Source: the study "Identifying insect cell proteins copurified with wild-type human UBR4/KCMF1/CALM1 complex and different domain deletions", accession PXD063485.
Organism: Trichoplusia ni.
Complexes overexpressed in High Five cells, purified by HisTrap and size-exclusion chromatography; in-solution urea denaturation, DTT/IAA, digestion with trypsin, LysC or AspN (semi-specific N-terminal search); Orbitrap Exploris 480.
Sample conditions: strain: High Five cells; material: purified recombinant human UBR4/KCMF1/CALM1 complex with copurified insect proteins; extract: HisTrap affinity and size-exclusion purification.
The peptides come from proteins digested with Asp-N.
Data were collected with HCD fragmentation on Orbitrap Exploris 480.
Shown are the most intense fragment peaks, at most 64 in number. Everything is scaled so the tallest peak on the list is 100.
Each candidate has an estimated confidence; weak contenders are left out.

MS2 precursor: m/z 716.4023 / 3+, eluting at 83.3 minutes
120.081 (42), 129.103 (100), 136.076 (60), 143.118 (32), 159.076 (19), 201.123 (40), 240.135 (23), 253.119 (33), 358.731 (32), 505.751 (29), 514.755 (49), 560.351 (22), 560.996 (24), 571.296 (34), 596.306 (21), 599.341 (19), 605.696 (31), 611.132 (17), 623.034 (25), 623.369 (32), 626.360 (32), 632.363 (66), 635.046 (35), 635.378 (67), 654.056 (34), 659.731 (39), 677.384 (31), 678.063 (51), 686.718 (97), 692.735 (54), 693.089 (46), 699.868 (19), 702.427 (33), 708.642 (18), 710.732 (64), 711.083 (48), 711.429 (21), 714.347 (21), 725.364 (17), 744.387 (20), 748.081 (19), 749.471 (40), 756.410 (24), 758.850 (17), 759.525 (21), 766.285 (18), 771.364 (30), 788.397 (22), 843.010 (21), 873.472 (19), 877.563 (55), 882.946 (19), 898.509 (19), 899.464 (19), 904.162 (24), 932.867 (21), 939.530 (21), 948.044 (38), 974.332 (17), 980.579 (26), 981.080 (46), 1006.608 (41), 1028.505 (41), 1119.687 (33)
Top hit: DEARELGKELEKLRKVYA (almost certain, 99%)
Modified residues: none
Theoretical neutral mass: 2146.1746 Da
Error: +4.9 ppm
Bond coverage: 12 of 17
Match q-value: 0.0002
Taxon: Trichoplusia ni
Measured neutral mass: 2146.185 Da
Order not shown by the fragments: A3-L6, R14-K15, Y17-A18
Annotation:
120.081 42 none
129.103 100 none
136.076 60 imm Y
143.118 32 none
159.076 19 none
201.123 40 none
240.135 23 none
253.119 33 y2+
358.731 32 none
505.751 29 b9-H2O++
514.755 49 b9++
560.351 22 y9++
560.996 24 none
571.296 34 b10++
596.306 21 none
599.341 19 none
605.696 31 none
611.132 17 none
623.034 25 none
623.369 32 none
626.360 32 none
632.363 66 none
635.046 35 y16+++
635.378 67 y16+++ isotope
654.056 34 none
659.731 39 none
677.384 31 none
678.063 51 y17+++
686.718 97 none
692.735 54 none
693.089 46 none
699.868 19 b12++
702.427 33 none
708.642 18 none
710.732 64 parent-NH3+++
711.083 48 none
711.429 21 none
714.347 21 b6+
725.364 17 none
744.387 20 none
748.081 19 none
749.471 40 y6+
756.410 24 b13++
758.850 17 none
759.525 21 none
766.285 18 none
771.364 30 b7+
788.397 22 none
843.010 21 none
873.472 19 none
877.563 55 y7+
882.946 19 none
898.509 19 b15++
899.464 19 b8+
904.162 24 none
932.867 21 none
939.530 21 b16-NH3++
948.044 38 b16++
974.332 17 none
980.579 26 none
981.080 46 none
1006.608 41 y8+
1028.505 41 b9+
1119.687 33 y9+